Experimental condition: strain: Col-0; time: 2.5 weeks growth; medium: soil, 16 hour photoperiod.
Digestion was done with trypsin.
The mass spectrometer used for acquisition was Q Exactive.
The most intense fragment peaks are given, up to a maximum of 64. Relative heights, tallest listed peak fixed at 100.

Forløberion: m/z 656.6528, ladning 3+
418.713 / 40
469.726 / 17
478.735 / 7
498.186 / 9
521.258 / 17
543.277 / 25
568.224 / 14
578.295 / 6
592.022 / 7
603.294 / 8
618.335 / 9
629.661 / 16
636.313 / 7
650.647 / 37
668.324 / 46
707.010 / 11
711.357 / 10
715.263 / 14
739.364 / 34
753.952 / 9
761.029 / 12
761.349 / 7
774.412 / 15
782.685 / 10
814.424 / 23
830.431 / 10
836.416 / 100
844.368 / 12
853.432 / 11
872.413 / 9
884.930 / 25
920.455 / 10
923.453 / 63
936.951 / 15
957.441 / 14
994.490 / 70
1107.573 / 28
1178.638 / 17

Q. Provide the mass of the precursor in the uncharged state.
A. Neutral mass: 1966.937 Da; formula: (m/z − 1.00728) × 3.

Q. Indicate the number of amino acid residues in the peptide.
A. Residues: 19.

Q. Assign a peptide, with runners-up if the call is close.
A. {"QAGEEAM[+15.9949]KLASPAFSEASK": 0.99}

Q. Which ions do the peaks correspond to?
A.
ion	m/z
y8²⁺	418.713
b9-H2O²⁺	478.735
b5-NH3	498.186
y5	521.258
y12²⁺	618.335
p-H2O³⁺	650.647
y6	668.324
y7	739.364
y8	836.416
y17²⁺	884.930
y18²⁺	920.455
y9	923.453
b9-NH3	957.441
y10	994.490
y11	1107.573

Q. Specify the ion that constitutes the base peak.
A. The ion y8 gives the peak at m/z 836.416; it corresponds to the last 8 residues (PAFSEASK), charge 1+.

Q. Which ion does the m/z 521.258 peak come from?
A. That peak, m/z 521.258, is y5: the last 5 residues (SEASK), charge 1+.